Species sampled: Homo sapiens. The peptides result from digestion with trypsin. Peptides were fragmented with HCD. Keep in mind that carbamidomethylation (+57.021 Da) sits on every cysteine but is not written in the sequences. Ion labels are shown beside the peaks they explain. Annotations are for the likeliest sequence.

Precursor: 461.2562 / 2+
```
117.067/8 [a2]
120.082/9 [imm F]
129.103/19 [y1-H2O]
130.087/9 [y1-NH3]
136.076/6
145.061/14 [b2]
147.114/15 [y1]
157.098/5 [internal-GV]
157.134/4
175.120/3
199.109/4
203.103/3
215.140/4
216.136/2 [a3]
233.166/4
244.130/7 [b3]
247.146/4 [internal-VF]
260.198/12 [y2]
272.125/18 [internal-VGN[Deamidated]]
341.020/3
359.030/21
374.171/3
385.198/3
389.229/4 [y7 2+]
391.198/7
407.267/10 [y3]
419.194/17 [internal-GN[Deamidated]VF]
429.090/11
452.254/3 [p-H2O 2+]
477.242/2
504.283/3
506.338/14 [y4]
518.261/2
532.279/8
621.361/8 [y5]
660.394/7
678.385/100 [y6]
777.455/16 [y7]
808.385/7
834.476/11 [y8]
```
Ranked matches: {"SGVGN[Deamidated]VFIK": "confident, 99%"}
Monoisotopic mass: 920.4967 Da
Precursor error: +1.2 ppm
Explained intensity: 75%
Bond coverage: 8 of 8